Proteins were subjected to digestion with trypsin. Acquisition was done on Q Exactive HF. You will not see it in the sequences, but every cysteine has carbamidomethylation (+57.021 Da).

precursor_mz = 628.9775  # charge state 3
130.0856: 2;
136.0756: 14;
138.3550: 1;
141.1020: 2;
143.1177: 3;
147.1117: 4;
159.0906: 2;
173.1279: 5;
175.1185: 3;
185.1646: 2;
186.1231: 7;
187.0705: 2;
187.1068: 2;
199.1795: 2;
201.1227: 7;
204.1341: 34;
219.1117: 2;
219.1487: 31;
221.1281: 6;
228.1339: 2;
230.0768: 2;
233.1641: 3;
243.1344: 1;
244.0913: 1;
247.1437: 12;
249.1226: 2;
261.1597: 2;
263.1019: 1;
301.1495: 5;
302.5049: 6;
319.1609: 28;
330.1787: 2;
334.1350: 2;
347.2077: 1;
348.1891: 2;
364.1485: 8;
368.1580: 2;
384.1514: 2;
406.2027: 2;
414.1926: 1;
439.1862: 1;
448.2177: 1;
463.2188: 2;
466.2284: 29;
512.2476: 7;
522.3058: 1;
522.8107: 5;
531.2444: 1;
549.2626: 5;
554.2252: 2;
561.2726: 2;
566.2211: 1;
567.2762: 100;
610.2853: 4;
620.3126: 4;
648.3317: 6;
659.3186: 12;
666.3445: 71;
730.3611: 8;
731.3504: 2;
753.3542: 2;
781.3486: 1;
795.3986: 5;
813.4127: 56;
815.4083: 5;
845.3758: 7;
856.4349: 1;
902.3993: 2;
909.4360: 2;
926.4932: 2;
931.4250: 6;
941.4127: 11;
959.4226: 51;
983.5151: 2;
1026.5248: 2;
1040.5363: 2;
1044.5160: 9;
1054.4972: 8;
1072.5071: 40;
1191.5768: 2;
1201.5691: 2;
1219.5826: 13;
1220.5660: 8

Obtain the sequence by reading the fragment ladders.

Charge 3+ and m/z 628.9775 put the neutral mass of the precursor at 1883.911 Da.

The y series goes from the C-terminus, and its starting value is water plus a proton (19.018):
y1 147.1117: +128.0939 = K
y2 204.1341: +57.0224 = G
y3 319.1609: +115.0268 = D
y4 466.2284: +147.0675 = F
y5 567.2762: +101.0478 = T
y6 666.3445: +99.0683 = V
y7 813.4127: +147.0682 = F
y8 926.4932: +113.0805 = L/I
y9 983.5151: +57.0219 = G
y10 1040.5363: +57.0212 = G
Subtracting the last y ion from MH+: 844.38 = a stretch of undetermined residues

b series, reading in from the N-terminus, initial value a proton (1.007):
b(n) 512.2476: +511.2403 = a stretch of undetermined residues
b(n) 659.3186: +147.0710 = F
b(n) 730.3611: +71.0425 = A
b(n) 845.3758: +115.0147 = D
b(n) 902.3993: +57.0235 = G
b(n) 959.4226: +57.0233 = G
b(n) 1072.5071: +113.0845 = L/I
b(n) 1219.5826: +147.0755 = F

Partial sequence: [gap 511.2403]FADGGLFVTFDGK. Mass does not tell L from I, so L stands for either.

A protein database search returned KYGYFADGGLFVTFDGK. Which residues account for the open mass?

KYGY weighs 511.243, for the gap of 511.2403.
The peptide's calculated mass is 1883.909 Da.

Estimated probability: 99%
Peak annotations:
567.2762 y5
666.3445 y6
813.4127 y7
959.4226 b9
1072.5071 b10
204.1341 y2
219.1487 FV-CO internal
466.2284 y4
319.1609 y3
136.0756 imm. Y
1219.5826 b11
659.3186 b5
247.1437 FV internal
941.4127 b9-H2O
1044.5160 a10
730.3611 b6
1054.4972 b10-H2O
364.1485 TFD internal
845.3758 b7
201.1227 VT internal
186.1231 y2-H2O
512.2476 b4
931.4250 a9
221.1281 TF-CO internal
648.3317 y6-H2O
549.2626 y5-H2O
173.1279 VT-CO internal
301.1495 y3-H2O
795.3986 y7-H2O
610.2853 b11²⁺
147.1117 y1
233.1641 LF-CO internal
219.1117 FA internal
228.1339 GGL internal
384.1514 YGY internal
902.3993 b8
348.1891 FVT internal
249.1226 TF internal
230.0768 DGG internal
261.1597 LF internal
130.0856 y1-NH3
330.1787 FVT-H2O internal
1201.5691 b11-H2O
1040.5363 y10
1191.5768 a11
983.5151 y9
463.2188 VTFD internal
368.1580 GYF internal
187.0705 AD internal
187.1068 y2-NH3
926.4932 y8
448.2177 y4-H2O
414.1926 b7-H2O²⁺
244.0913 ADG internal
263.1019 FD internal